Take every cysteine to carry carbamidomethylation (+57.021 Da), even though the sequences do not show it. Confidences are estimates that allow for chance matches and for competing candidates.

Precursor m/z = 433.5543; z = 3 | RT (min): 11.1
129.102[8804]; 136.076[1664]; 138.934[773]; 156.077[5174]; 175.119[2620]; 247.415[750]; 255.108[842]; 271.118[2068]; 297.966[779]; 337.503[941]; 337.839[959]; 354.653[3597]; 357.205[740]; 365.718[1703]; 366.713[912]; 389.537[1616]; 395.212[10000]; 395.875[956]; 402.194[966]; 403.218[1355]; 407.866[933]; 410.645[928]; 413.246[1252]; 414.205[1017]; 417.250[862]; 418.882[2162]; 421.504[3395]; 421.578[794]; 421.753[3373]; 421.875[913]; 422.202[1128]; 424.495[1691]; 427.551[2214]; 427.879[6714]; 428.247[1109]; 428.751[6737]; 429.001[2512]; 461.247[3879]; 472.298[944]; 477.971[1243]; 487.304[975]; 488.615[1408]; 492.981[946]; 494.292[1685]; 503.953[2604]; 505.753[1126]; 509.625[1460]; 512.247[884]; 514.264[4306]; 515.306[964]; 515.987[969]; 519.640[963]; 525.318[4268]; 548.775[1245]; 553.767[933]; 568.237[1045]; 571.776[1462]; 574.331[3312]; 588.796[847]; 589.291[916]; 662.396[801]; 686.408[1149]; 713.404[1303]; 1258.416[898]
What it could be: {"DRCHRIGQTR": "very strong, 99%"}
PTMs: only the fixed ones; Elemental formula: C50H87N23O16S; Calculated monoisotopic mass: 1297.6422 Da; Error: -0.9 ppm; Backbone bonds with an ion: 7 of 9; Measured neutral mass: 1297.641 Da
Marked peaks:
175.119 → y1
255.108 → b2-NH3
354.653 → b5-NH3++
357.205 → y6-NH3++
365.718 → y6++
395.212 → y9+++
427.551 → precursor-H2O+++
427.879 → precursor-NH3+++
461.247 → y4
505.753 → y8-NH3++
512.247 → b8++
514.264 → y8++
553.767 → b9-H2O++
574.331 → y5
713.404 → y6-NH3

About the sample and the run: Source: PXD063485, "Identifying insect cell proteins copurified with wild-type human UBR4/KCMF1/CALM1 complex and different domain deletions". Taxon: Trichoplusia ni. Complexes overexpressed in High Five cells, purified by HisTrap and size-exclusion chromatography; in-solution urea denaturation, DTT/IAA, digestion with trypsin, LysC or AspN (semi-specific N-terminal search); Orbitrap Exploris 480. Sample details: strain: High Five cells; material: purified recombinant human UBR4/KCMF1/CALM1 complex with copurified insect proteins; extract: HisTrap affinity and size-exclusion purification. Proteolytic enzyme: Asp-N. Fragmentation was carried out by HCD, with Orbitrap Exploris 480 as the instrument.